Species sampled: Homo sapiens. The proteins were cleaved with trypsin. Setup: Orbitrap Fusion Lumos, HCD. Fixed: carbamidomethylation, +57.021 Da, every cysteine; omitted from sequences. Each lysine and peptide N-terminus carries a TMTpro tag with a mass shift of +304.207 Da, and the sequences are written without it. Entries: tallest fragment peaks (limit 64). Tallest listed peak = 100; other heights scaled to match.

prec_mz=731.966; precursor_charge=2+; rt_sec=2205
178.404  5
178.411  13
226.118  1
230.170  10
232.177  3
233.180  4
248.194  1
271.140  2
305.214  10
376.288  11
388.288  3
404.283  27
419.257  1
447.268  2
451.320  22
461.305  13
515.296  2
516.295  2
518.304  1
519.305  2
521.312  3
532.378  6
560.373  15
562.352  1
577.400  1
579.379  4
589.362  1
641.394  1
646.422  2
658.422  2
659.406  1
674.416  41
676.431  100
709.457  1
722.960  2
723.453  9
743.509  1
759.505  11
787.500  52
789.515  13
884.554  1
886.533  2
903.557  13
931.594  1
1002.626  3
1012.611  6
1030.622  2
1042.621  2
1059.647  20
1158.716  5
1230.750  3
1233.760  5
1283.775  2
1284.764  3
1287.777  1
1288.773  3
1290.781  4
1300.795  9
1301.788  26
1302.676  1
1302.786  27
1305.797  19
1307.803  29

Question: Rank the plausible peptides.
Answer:
1. VGVNLPQK (99%)

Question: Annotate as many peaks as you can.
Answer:
226.118 internal-PQ
271.140 internal-GVN
305.214 whole tag
376.288 a(1)
404.283 b(1)
451.320 y(1)
461.305 b(2)
532.378 a(3)
560.373 b(3)
562.352 y(2)-NH3
579.379 y(2)
646.422 a(4)
658.422 y(3)-H2O
659.406 y(3)-NH3
674.416 b(4)
676.431 y(3)
722.960 prec-H2O++
723.453 prec-NH3++
759.505 a(5)
787.500 b(5)
789.515 y(4)
884.554 b(6)
886.533 y(5)-NH3
903.557 y(5)
1002.626 y(6)
1012.611 b(7)
1042.621 y(7)-NH3
1059.647 y(7)

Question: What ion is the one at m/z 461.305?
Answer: m/z 461.305 represents b(2), namely the first 2 residues (VG), charge 1+.

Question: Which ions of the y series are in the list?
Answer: y1, y2, y3, y4, y5, y6 and y7.

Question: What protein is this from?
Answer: Phosphoglycerate kinase 1 (PGK1, P00558), residues 177 to 184.